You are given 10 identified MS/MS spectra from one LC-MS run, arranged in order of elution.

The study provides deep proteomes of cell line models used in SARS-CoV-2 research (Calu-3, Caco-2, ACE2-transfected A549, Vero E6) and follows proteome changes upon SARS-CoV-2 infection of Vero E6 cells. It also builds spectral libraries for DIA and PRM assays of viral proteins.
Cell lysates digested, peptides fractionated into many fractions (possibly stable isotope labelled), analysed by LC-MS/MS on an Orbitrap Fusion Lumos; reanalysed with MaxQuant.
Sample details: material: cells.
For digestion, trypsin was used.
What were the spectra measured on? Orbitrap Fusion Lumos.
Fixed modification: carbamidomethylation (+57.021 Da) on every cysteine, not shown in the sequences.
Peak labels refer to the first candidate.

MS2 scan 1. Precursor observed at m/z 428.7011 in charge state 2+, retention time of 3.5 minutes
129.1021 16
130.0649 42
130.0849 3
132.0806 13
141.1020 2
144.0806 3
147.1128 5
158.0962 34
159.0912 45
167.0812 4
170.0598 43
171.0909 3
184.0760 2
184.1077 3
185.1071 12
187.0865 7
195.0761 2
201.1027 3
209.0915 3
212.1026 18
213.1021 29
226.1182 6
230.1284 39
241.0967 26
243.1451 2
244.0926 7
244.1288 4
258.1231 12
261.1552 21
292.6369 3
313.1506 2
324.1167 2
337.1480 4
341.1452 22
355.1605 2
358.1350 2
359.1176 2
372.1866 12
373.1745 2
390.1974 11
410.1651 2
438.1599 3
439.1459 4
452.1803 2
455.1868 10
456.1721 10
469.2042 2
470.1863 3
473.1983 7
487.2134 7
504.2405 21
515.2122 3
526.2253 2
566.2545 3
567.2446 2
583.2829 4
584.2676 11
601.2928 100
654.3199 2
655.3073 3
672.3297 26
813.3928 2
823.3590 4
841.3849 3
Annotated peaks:
y1-H2O 129.10
y1-NH3 130.08
y1 147.11
Imm-W 159.09
b2 209.09
y2-H2O 243.15
y2-NH3 244.13
y2 261.16
b4 410.17
Proposed sequence: [-17.0265]-QPNSWNK - good, 90%
Formula: C38H53N11O12; Theoretical neutral mass: 855.3875 Da; Explained intensity: 14%

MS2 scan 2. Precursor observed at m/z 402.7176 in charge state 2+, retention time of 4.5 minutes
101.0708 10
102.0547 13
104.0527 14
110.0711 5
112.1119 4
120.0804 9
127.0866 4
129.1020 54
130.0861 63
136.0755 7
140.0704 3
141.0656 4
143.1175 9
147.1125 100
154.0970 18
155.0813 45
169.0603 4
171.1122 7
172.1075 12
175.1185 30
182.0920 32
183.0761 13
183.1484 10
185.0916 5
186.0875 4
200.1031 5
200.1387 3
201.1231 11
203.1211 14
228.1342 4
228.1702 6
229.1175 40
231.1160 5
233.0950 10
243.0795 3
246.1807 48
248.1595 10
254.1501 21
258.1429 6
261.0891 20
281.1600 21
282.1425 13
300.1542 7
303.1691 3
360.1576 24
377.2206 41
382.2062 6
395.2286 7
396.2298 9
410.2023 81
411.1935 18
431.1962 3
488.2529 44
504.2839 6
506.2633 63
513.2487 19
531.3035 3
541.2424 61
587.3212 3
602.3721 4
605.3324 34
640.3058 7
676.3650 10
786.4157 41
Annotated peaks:
a1 101.07
Imm-E 102.05
Imm-M 104.05
y1-H2O 129.10
y1-NH3 130.09
internal AV-CO 143.12
y1 147.11
internal AV 171.11
a2 172.11
b2-H2O 182.09
b2-NH3 183.08
b2 200.10
internal VE-CO 201.12
internal MV-CO 203.12
y2-H2O 228.17
internal VE 229.12
internal MV 231.12
internal EM-CO 233.10
internal EM-H2O 243.08
y2 246.18
internal EM 261.09
b3-H2O 281.16
b3-NH3 282.14
internal AVE 300.15
y5++ 303.17
internal VEM 360.16
y3 377.22
b4-H2O 410.20
internal AVEM 431.20
y4-H2O 488.25
y4 506.26
b5-H2O 541.24
y5-H2O 587.32
y5 605.33
b6-H2O 640.31
y6 676.37
Proposed sequence: QAVEMVK - firm, 99%
Formula: C34H61N9O11S; Theoretical neutral mass: 803.4211 Da; Explained intensity: 75%

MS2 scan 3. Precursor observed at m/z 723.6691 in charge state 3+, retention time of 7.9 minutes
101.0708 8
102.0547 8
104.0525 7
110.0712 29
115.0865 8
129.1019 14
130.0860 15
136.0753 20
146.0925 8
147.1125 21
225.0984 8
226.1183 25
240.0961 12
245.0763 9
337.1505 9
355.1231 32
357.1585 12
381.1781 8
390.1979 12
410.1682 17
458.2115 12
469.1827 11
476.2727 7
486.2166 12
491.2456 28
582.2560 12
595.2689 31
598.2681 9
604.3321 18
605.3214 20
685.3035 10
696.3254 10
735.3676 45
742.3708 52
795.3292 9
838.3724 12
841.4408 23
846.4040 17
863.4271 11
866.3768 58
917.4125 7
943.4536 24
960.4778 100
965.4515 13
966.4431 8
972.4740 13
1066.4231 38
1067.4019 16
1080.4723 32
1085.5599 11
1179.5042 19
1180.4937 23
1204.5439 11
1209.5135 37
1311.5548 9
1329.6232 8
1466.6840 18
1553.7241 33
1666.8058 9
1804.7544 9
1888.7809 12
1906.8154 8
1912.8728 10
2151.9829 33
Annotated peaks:
a1 101.07
Imm-E 102.05
Imm-M 104.05
Imm-H 110.07
y1-H2O 129.10
y1-NH3 130.09
y1 147.11
internal SH 225.10
b2-NH3 240.10
internal DE 245.08
b3-NH3 355.12
y4 476.27
b5-H2O 598.27
y5 605.32
b6-H2O 685.30
y6 742.37
b14-H2O++ 838.37
y7 841.44
y8 972.47
b9-H2O 1066.42
b9-NH3 1067.40
y9 1085.56
b10-H2O 1179.50
b10-NH3 1180.49
y11 1329.62
y12 1466.68
y13 1553.72
y14 1666.81
b15-H2O 1804.75
b16-NH3 1906.82
y16 1912.87
Proposed sequence: QQDMISHDELMVHEETVK - firm, 99%
Formula: C90H145N25O33S2; Theoretical neutral mass: 2167.9878 Da; Explained intensity: 43%
Further peaks fit a co-eluting peptide: YGQHPPDAVDEPQMLTNEK, 3+, precursor 723.67. Ions: y3 390.20, y4 491.25, y5 604.33, y6 735.37, y7 863.43, b8 866.38, y8 960.48, b9 965.45, b10 1080.47, y10 1204.54, b11 1209.51

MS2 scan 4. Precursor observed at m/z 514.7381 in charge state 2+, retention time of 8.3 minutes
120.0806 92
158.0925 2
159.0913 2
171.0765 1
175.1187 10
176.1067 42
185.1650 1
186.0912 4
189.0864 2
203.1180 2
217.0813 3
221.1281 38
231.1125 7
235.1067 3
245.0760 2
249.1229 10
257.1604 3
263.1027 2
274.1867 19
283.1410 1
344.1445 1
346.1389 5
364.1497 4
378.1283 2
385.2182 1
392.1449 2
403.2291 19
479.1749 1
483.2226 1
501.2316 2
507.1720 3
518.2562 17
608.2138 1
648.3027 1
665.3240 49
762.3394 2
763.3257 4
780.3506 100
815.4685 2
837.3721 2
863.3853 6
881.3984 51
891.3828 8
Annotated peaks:
Imm-F 120.08
y1-NH3 158.09
y1 175.12
internal TD-CO 189.09
internal TD 217.08
a2 221.13
b2-H2O 231.11
internal DF-CO 235.11
internal DE 245.08
b2 249.12
y2-NH3 257.16
internal DF 263.10
y2 274.19
internal DEV 344.14
b3-H2O 346.14
b3 364.15
internal DFD 378.13
y3-H2O 385.22
internal FDE 392.14
y3 403.23
internal TDFD 479.17
y4-NH3 501.23
internal DFDE 507.17
y4 518.26
y5-NH3 648.30
y5 665.32
y6-H2O 762.34
y6-NH3 763.33
y6 780.35
y7-H2O 863.39
y7 881.40
Proposed sequence: FTDFDEVR - firm, 99%
Formula: C46H65N11O16; Theoretical neutral mass: 1027.4611 Da; Explained intensity: 87%

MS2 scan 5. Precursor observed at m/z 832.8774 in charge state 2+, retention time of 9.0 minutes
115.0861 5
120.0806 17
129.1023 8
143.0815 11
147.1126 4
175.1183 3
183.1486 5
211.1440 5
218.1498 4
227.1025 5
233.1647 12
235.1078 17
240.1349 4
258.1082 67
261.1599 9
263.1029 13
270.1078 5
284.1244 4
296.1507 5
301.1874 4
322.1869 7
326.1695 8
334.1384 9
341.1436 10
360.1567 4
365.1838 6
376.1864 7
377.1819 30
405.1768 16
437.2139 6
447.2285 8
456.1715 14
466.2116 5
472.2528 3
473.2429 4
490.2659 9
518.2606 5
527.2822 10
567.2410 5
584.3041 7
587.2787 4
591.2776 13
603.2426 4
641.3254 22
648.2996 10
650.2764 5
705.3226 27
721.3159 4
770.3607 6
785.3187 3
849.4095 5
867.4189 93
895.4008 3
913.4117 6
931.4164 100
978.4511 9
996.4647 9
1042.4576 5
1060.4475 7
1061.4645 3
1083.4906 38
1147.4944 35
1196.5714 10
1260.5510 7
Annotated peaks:
a2 115.09
Imm-F 120.08
y1-H2O 129.10
b2 143.08
y1 147.11
y2 218.15
internal EP 227.10
internal FL-CO 233.16
internal DF-CO 235.11
b3 258.11
internal FL 261.16
internal DF 263.10
internal PEG 284.12
y3-CH4SO 301.19
internal ADF 334.14
internal PEGG 341.14
y3 365.18
internal DFL 376.19
a4 377.18
b4 405.18
y9++ 466.21
a5 490.27
b5 518.26
y5-CH4SO 527.28
internal PEGGPE 567.24
y6-CH4SO 584.30
b6-H2O 587.28
y5 591.28
y7-CH4SO 641.33
y6 648.30
y7 705.32
y9-CH4SO 867.42
y9-H2O 913.41
y9 931.42
y10-CH4SO 996.46
y10-H2O 1042.46
y11-CH4SO 1083.49
y11 1147.49
y12-CH4SO 1196.57
Proposed sequence: AADFLSEPEGGPEM[+15.9949]AK - firm, 99%
Formula: C71H109N17O27S; Theoretical neutral mass: 1663.7400 Da; Explained intensity: 83%

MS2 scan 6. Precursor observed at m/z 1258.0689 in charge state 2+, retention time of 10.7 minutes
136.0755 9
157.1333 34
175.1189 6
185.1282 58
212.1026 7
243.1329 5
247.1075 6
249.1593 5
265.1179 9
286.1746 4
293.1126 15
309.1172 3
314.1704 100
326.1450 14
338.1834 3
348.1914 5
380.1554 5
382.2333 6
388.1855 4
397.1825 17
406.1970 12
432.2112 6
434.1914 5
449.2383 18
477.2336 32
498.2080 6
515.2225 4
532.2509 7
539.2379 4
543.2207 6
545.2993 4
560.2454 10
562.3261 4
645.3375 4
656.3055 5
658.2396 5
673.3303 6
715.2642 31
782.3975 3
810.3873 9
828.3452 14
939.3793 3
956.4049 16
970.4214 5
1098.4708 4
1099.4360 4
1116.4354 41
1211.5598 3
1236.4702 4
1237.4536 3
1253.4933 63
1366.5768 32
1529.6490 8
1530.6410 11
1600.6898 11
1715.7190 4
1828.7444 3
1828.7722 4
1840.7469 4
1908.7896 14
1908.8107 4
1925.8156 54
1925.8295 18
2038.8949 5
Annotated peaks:
Imm-Y 136.08
a2 157.13
y1 175.12
b2 185.13
internal PN 212.10
internal LE 243.13
internal EY-CO 265.12
a3 286.17
internal EY 293.11
b3 314.17
internal PNN 326.15
y2 338.18
internal AYL 348.19
internal LEY-H2O 388.19
internal PNNA 397.18
internal LEY 406.20
a4 449.24
b4 477.23
y3 498.21
internal LHCQ 539.24
internal PNNAY 560.25
y4 658.24
internal PNNAYL 673.33
y5 715.26
y6 828.35
y7-NH3 939.38
y7 956.40
y8 1116.44
y9-NH3 1236.47
y9 1253.49
y10 1366.58
y11 1529.65
y11 13C 1530.64
y12 1600.69
y14 1828.77
y15-NH3 1908.79
y15 1925.82
y16 2038.89
Proposed sequence: ALEYIPNNAYLHCQIGCCYR - firm, 99%
Formula: C109H163N31O32S3; Theoretical neutral mass: 2514.1243 Da; Explained intensity: 84%

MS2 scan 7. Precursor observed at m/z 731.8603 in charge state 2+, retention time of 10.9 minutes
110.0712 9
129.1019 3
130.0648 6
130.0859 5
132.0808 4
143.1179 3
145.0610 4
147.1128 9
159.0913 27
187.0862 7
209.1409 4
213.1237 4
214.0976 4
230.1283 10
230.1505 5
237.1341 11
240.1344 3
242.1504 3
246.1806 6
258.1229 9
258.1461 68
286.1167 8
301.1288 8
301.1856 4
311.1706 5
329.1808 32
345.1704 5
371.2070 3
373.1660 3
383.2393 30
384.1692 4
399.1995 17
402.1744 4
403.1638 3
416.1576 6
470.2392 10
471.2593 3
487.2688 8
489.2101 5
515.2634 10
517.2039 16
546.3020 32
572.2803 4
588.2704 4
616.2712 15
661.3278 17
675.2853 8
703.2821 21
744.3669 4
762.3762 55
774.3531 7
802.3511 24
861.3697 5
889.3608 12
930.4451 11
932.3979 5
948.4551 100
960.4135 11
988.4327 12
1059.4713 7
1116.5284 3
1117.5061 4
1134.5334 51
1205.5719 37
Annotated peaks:
Imm-H 110.07
y1-H2O 129.10
y1-NH3 130.09
b2 145.06
y1 147.11
Imm-W 159.09
internal HV-CO 209.14
internal AW-CO 230.13
a3 230.15
internal HV 237.13
b3-H2O 240.13
internal GIA 242.15
y2 246.18
internal AW 258.12
b3 258.15
internal YH 301.13
a4 301.19
b4-H2O 311.17
b4 329.18
internal WW-CO 345.17
internal IAW 371.21
internal WW 373.17
y3 383.24
internal DYH 416.16
a5 487.27
b5 515.26
internal TDYH 517.20
y4 546.30
y5 661.33
y6-H2O 744.37
y6 762.38
y7-H2O 930.45
y7 948.46
y8-H2O 1116.53
y8-NH3 1117.51
y8 1134.53
y9 1205.57
Proposed sequence: SGIAWWTDYHVK - firm, 99%
Formula: C70H95N17O18; Theoretical neutral mass: 1461.7041 Da; Explained intensity: 74%

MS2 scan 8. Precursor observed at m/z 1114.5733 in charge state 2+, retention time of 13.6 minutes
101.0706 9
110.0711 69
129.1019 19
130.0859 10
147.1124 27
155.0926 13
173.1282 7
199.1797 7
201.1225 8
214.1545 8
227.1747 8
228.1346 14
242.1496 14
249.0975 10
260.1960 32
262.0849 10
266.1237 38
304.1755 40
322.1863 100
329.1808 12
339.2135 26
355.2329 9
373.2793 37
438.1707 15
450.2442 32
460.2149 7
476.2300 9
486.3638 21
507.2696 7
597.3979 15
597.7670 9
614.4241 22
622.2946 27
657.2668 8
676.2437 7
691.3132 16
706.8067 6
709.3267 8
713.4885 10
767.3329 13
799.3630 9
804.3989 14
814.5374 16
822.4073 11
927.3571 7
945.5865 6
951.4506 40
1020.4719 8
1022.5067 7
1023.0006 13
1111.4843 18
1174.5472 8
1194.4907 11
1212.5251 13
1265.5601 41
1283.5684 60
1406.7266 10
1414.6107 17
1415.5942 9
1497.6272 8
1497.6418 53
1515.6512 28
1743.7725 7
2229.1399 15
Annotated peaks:
Imm-Q 101.07
Imm-H 110.07
y1-H2O 129.10
y1-NH3 130.09
y1 147.11
internal SL-CO 173.13
internal IL-CO 199.18
internal SL 201.12
internal QI-CO 214.15
internal IL 227.17
internal VQ 228.13
internal QI 242.15
y2 260.20
internal CT 262.08
internal HQ 266.12
b3-H2O 304.18
b3 322.19
internal TVQ 329.18
internal QIL 355.23
y3 373.28
internal HQGD 438.17
b4 450.24
y4 486.36
b5 507.27
y5-NH3 597.40
b11-H2O++ 597.77
y5 614.42
b6 622.29
b7-H2O 691.31
b7 709.33
y6 713.49
b8-H2O 804.40
y7 814.54
b8 822.41
y8 945.59
b9 951.45
y18++ 1022.51
y18++ 13C 1023.00
b10 1111.48
b11 1212.53
b12-H2O 1265.56
b12 1283.57
y12 1406.73
b13 1414.61
b14-H2O 1497.64
b14 1515.65
Proposed sequence: ALHQGDSLECTAMTVQILLK - firm, 99%
Formula: C95H162N26O31S2; Theoretical neutral mass: 2227.1341 Da; Explained intensity: 85%

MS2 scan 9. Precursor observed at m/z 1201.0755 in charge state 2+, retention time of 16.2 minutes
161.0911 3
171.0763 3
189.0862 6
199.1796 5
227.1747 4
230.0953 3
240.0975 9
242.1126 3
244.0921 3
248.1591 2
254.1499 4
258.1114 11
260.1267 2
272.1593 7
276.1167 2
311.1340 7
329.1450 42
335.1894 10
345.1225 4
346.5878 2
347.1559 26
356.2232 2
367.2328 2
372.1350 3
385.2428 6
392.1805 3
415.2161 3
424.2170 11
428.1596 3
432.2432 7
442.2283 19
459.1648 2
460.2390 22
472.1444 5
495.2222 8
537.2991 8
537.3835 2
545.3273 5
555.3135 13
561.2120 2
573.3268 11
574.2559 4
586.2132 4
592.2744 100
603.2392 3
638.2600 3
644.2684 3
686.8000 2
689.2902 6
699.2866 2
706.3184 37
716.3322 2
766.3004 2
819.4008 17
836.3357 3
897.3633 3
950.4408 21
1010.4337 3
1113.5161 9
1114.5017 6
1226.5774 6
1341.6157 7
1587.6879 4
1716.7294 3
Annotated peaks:
a2 161.09
b2-H2O 171.08
b2 189.09
internal IL-CO 199.18
internal IL 227.17
internal EN 244.09
y2 248.16
internal SAI-H2O 254.15
b3-H2O 258.11
internal SAI 272.16
b3 276.12
b4-H2O 329.15
y3 335.19
internal PCS 345.12
b4 347.16
internal NPC 372.14
internal SAIL 385.24
internal DLY 392.18
a5 432.24
b5-H2O 442.23
internal NPCS 459.16
b5 460.24
y4 495.22
a6 545.33
b6-H2O 555.31
b6 573.33
y5-H2O 574.26
y5 592.27
y6-NH3 689.29
y6 706.32
y7 819.40
y8 950.44
y9 1113.52
y10 1226.58
y11 1341.62
Proposed sequence: STSAILIENMDLYMLNPCSTK - firm, 99%
Formula: C102H169N25O35S3; Theoretical neutral mass: 2400.1375 Da; Explained intensity: 80%

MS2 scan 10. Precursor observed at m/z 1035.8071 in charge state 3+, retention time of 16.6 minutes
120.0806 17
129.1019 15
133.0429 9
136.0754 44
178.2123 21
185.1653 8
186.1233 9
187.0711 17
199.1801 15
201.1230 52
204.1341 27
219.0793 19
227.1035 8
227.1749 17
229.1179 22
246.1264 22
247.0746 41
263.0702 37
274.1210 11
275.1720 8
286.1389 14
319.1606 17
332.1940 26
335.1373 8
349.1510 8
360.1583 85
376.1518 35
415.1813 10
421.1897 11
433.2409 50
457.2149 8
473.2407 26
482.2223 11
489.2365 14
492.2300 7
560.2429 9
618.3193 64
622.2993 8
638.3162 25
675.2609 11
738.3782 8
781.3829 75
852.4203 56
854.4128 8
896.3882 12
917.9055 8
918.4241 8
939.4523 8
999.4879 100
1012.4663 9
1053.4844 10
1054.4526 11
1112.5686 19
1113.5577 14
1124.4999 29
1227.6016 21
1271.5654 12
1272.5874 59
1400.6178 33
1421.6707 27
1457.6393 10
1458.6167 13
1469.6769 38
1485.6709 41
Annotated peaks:
Imm-F 120.08
y1-H2O 129.10
Imm-C(cam) 133.04
Imm-Y 136.08
y2-H2O 186.12
internal GE 187.07
a2 201.12
y2 204.13
b2 229.12
internal CI-CO 246.13
internal CI 274.12
y3 275.17
b3 286.14
y4 332.19
internal GYN 335.14
internal YGQ 349.15
b4 415.18
internal CIF 421.19
y5 433.24
internal CIFA 492.23
y7 618.32
b6 675.26
y8 781.38
y9 852.42
y10 999.49
y11 1112.57
b10 1124.50
b11 1271.57
y12 1272.59
b12 1400.62
b13 1457.64
Proposed sequence: DIGEEMLQHAFEGYNVCIFAYGQTGAGK - firm, 99%
Formula: C137H201N35O44S2; Theoretical neutral mass: 3104.4008 Da; Explained intensity: 57%